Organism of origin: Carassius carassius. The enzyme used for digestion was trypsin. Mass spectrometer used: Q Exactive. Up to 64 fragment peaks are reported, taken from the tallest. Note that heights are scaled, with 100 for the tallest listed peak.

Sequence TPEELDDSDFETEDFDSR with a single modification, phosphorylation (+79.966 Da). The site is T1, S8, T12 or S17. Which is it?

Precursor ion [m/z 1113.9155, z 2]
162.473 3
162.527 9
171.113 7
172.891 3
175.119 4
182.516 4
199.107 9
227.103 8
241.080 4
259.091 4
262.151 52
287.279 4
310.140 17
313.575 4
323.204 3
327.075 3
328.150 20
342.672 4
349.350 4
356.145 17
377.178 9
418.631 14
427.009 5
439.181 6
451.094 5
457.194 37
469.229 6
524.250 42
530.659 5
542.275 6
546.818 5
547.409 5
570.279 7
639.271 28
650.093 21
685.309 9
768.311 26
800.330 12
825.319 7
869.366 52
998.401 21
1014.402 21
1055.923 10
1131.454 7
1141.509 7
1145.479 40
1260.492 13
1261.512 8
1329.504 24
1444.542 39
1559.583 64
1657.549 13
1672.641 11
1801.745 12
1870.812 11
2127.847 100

The modification is located at S8, i.e. TPEELDDS(+79.97)DFETEDFDSR. Supporting ion data: y8+ at 998.401 and y9+ at 1145.479. Fit: S8, not T12. Fits S8, not T1: b3+ at 328.150, b4+ at 457.194 and y13+ at 1657.549. Looking at y2+ at 262.151, y4+ at 524.250 and y9+ at 1145.479, the match is with S8, not with S17.

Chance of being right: 0.99
Ion assignments: y1+ +R (175.119), y2+ +S (262.151), y3+ +D (377.178), y4+ +F (524.250), y5+ +D (639.271), y6+ +E (768.311), y7+ +T (869.366), y8+ +E (998.401), y9+ +F (1145.479), y10+ +D (1260.492), y13+ +DDS(+79.97) (1657.549), b2+ +TP (199.107), b3+ +E (328.150), b4+ +E (457.194), b5+ +L (570.279), b6+ +D (685.309), b7+ +D (800.330), y11-H3PO4+ (1329.504), y12-H3PO4+ (1444.542), y13-H3PO4+ (1559.583), y14-H3PO4+ (1672.641), y17-H3PO4++ (1014.402), b3-H2O+ (310.140), b4-H2O+ (439.181), b10-H3PO4+ (1131.454), a2+ (171.113), int(PE) (227.103), int(EE-H2O) (241.080), int(EE) (259.091), int(PEE) (356.145), int(PEEL) (469.229)